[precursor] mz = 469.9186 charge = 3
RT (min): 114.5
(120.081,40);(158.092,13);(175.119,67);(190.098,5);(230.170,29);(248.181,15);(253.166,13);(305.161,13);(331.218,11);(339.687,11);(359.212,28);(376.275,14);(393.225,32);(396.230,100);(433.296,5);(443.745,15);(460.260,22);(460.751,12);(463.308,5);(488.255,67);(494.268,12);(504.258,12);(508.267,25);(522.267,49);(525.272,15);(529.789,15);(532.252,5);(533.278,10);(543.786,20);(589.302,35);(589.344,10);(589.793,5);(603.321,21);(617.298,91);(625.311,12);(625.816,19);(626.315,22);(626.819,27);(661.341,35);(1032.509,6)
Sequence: [+229.1629]-EEEIREAFR
Conf.: 0.99
Other possibilities: none found
Modifications: a TMT 6/10/11-plex tag on the N-terminus | Formula: C58[13C]4H99N16[15N]O20 | Calculated mass: 1406.7357 Da | Intensity explained: 78% | Backbone bonds with an ion: 8 of 8 | Precursor neutral mass: 1406.734 Da
Annotation: 396.230: y6^2, 617.298: b3, 488.255: b2, 175.119: y1, 522.267: y4, 120.081: imm F, 661.341: y5-17, 589.302: a3, 393.225: y3, 230.170: whole tag, 359.212: b1, 508.267: b6^2, 460.260: a2, 543.786: b7^2, 525.272: y8^2, 443.745: b5^2, 305.161: y2-17, 158.092: y1-17, 460.751: y7^2, 504.258: y4-18, 339.687: y5^2, 331.218: a1, 1032.509: y8-17

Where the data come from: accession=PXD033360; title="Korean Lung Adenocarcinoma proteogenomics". The sample was sourced from Homo sapiens. The peptides come from proteins digested with trypsin. Setup: Q Exactive, HCD.